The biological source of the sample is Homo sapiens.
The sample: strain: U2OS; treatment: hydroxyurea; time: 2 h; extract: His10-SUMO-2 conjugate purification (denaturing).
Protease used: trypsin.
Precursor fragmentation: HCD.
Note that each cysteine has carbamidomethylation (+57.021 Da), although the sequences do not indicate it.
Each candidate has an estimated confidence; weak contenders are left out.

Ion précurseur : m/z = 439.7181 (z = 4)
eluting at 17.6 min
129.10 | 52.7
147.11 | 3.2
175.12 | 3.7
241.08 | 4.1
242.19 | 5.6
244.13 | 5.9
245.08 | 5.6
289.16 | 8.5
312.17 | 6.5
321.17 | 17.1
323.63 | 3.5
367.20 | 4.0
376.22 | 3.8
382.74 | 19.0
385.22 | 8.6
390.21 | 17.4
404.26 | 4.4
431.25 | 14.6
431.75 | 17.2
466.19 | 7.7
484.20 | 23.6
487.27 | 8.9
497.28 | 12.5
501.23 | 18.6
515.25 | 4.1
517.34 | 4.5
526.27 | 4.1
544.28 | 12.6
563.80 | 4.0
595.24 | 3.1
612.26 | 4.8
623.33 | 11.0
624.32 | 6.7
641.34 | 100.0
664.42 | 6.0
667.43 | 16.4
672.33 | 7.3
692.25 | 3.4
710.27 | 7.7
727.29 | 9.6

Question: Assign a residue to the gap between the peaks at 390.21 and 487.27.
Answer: The gap equals 97.06 and corresponds to proline (P), which has a residue mass of 97.05.

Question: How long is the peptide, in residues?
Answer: It contains 15 residues.

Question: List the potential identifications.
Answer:
- EEKDQDELKPGPTNR	0.99

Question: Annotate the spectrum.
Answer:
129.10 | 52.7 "?"
147.11 | 3.2 "?"
175.12 | 3.7 "y1"
241.08 | 4.1 "b2-H2O"
242.19 | 5.6 "LK internal"
244.13 | 5.9 "y4^2"
245.08 | 5.6 "DE internal"
289.16 | 8.5 "y2"
312.17 | 6.5 "y6-H2O^2"
321.17 | 17.1 "y6^2"
323.63 | 3.5 "?"
367.20 | 4.0 "?"
376.22 | 3.8 "y7-H2O^2"
382.74 | 19.0 "?"
385.22 | 8.6 "y7^2"
390.21 | 17.4 "y3"
404.26 | 4.4 "?"
431.25 | 14.6 "?"
431.75 | 17.2 "?"
466.19 | 7.7 "?"
484.20 | 23.6 "b4-H2O"
487.27 | 8.9 "y4"
497.28 | 12.5 "y9-H2O^2"
501.23 | 18.6 "EKDQ internal"
515.25 | 4.1 "?"
517.34 | 4.5 "?"
526.27 | 4.1 "y5-H2O"
544.28 | 12.6 "y5"
563.80 | 4.0 "y10^2"
595.24 | 3.1 "?"
612.26 | 4.8 "b5-H2O"
623.33 | 11.0 "y6-H2O"
624.32 | 6.7 "?"
641.34 | 100.0 "y6"
664.42 | 6.0 "?"
667.43 | 16.4 "?"
672.33 | 7.3 "?"
692.25 | 3.4 "?"
710.27 | 7.7 "?"
727.29 | 9.6 "b6-H2O"

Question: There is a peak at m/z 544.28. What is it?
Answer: At m/z 544.28 the ion is y5, which denotes the last 5 residues (GPTNR), charge 1+.